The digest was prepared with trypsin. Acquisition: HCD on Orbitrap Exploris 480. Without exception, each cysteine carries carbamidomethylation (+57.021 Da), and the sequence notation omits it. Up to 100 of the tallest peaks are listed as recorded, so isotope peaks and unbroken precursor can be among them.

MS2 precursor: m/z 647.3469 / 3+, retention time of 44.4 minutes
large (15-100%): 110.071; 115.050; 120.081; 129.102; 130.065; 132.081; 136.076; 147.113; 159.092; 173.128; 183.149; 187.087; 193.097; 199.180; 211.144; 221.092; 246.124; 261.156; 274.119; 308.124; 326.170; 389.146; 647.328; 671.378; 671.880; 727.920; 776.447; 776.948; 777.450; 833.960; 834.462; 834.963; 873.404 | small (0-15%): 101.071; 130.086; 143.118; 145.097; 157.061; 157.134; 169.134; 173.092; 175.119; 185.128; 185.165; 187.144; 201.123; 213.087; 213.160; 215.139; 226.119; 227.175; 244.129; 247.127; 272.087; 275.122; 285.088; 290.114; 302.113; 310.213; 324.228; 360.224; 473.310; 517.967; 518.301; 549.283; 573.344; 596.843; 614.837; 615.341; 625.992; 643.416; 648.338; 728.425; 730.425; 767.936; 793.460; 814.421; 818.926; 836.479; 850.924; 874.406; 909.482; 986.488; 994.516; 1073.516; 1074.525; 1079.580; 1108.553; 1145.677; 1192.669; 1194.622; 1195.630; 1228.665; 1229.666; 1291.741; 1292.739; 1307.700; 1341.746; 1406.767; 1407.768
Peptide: SWDPLLAQDRDGLLVNK
Conf.: near certain, 99%
Modified residues: none | Chemical formula: C86H138N24O27 | Calculated mass: 1939.0163 Da | Error: +1.3 ppm | Intensity explained: 51% | Cleavages seen: 10 of 16 | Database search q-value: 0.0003 | Measured neutral mass: 1939.019 Da | Order not fixed by the main ion series: S1-W2, A7-D11, G12-L13
Peak annotations: 147.11 -> y1, 261.16 -> y2, 360.22 -> y3, 473.31 -> y4, 643.42 -> y6, 1228.67 -> y11, 614.84 -> y11^2+, 1341.75 -> y12, 671.38 -> y12^2+, 727.92 -> y13^2+, 776.45 -> y14^2+, 517.97 -> y14^3+, 833.96 -> y15^2+, 274.12 -> b2, 389.15 -> b3, 129.10 -> y1-18, 130.09 -> y1-17, 244.13 -> y2-17, 767.94 -> y14-17^2+, 246.12 -> a2, 324.23 -> int. PLL, 326.17 -> int. DPL, 101.07 -> Q immonium, 159.09 -> W immonium, 247.13 -> a2 13C, 275.12 -> b2 13C, 518.30 -> y14^3+ 13C, 615.34 -> y11^2+ 13C, 671.88 -> y12^2+ 13C, 728.43 -> y13^2+ 13C, 776.95 -> y14^2+ 13C, 777.45 -> y14^2+ 13C2, 834.46 -> y15^2+ 13C, 834.96 -> y15^2+ 13C2, 1229.67 -> y11 13C